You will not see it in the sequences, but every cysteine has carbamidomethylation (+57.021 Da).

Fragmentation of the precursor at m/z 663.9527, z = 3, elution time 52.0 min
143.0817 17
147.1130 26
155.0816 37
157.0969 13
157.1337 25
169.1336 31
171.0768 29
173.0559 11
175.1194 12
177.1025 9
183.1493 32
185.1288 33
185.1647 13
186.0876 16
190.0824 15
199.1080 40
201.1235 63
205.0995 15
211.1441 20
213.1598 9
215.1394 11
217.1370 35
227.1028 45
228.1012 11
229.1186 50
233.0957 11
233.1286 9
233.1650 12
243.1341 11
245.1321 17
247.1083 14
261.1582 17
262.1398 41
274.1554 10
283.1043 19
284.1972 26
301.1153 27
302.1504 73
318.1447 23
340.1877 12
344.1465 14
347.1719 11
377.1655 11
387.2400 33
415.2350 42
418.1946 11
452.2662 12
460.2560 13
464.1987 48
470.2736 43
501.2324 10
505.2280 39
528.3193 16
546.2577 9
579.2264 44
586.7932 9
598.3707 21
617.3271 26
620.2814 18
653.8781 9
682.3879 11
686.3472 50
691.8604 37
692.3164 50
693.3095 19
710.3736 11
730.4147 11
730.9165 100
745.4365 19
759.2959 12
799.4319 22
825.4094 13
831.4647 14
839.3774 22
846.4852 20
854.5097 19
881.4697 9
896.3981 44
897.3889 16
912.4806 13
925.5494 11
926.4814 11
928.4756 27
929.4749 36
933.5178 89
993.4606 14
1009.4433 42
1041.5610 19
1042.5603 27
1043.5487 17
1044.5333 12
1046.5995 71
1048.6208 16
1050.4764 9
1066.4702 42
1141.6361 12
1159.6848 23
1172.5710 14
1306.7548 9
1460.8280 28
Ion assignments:
147.1130	y1+
262.1398	y2+
377.1655	y3+
464.1987	y4+
579.2264	y5+
692.3164	y6+
839.3774	y7+
896.3981	y8+
1009.4433	y9+
505.2280	y9++
1066.4702	y10+
245.1321	b2+
759.2959	b7-H2O+
217.1370	a2+
Sequence: LMESDNSFGP[Oxidation]GFLDSDDK (99%)
Molecular formula: C84H124N20O34S; Error: +2.7 ppm; Matched intensity: 20%; Residues whose order the peaks leave open: L1-M2, E3-F8

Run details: Peptides were generated by digestion with trypsin. Which fragmentation method? HCD.